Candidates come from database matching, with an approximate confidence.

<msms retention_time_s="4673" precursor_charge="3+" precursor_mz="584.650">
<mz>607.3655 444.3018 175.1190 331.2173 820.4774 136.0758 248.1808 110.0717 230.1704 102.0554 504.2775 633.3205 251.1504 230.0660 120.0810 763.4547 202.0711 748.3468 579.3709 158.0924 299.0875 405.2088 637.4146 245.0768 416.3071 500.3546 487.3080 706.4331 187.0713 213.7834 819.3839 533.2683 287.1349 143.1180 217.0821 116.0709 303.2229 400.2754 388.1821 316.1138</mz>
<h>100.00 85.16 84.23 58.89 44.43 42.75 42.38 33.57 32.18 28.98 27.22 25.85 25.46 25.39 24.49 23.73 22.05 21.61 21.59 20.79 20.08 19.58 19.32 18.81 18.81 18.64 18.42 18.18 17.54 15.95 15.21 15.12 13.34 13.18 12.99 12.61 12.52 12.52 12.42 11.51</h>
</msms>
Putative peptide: [TMT6plex]-TIYVGGLADEVTER - near certain
PTMs: a TMT 6/10/11-plex tag on the N-terminus; Calculated mass: 1750.9304 Da; Bonds covered: 12 of 13; From protein: Peptidyl-prolyl cis-trans isomerase E (cyp33, Q9V3G3); Protein positions: 7-20; Observed mass: 1750.928 Da; Order not fixed by the main ion series: T12-E13
Assignments: E immonium = 102.0554, Y immonium = 136.0758, y1-NH3 = 158.0924, y1 = 175.1190, internal AD = 187.0713, internal DE-CO = 217.0821, tag ion = 230.1704, internal DE = 245.0768, y2-NH3 = 287.1349, a1 = 303.2229, internal ADE = 316.1138, b1 = 331.2173, y3-NH3 = 388.1821, y3 = 405.2088, a2 = 416.3071, b2 = 444.3018, y4 = 504.2775, a3 = 579.3709, b3 = 607.3655, y5 = 633.3205, b4 = 706.4331, y6 = 748.3468, b5 = 763.4547, y7 = 819.3839, b6 = 820.4774

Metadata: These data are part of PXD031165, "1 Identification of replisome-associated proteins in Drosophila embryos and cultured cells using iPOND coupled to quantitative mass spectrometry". Sample origin: Drosophila melanogaster. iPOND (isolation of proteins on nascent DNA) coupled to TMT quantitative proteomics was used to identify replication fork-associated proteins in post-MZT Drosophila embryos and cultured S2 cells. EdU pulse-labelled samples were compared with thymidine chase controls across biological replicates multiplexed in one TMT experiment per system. The sample: material: whole embryos; time: 3-5 h after egg laying (post-MZT); extract: iPOND streptavidin pull-down of EdU-labelled nascent chromatin; multiplexed conditions: EdU pulse and thymidine chase replicates. Proteolysis: trypsin. Fragmentation mode: HCD.